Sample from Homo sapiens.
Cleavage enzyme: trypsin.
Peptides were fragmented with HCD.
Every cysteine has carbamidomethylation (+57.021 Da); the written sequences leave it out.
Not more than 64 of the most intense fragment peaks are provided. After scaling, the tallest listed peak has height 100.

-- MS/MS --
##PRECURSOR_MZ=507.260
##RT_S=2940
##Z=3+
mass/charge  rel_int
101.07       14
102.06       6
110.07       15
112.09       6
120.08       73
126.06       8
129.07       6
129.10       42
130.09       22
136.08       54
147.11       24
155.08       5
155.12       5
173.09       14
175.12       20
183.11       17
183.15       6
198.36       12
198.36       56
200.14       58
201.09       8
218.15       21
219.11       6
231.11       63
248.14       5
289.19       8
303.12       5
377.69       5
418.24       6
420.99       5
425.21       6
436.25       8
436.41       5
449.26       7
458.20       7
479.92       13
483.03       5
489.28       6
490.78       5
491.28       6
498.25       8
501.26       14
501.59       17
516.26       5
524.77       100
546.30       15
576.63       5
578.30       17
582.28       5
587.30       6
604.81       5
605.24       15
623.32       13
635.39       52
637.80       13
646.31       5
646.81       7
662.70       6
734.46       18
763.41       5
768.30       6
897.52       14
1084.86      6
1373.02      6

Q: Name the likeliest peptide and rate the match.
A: QFAEM(+15.99)YVAKFAAK - 99%

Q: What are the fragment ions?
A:
120.08	F immonium
200.14	y2-H2O
136.08	Y immonium
635.39	y6
129.10	y1-H2O
147.11	y1
130.09	y1-NH3
218.15	y2
734.46	y7
578.30	y10-H2O++
501.59	precursor-H2O+++ isotope
605.24	b5-H2O
897.52	y8
101.07	a1
501.26	precursor-H2O+++
436.25	y4
289.19	y3
458.20	b4-H2O
449.26	y8++
418.24	y4-H2O
102.06	E immonium
768.30	b6-H2O
587.30	y10++
248.14	a2

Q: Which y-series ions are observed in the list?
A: y1, y2, y3, y4, y6, y7, y8 and y10.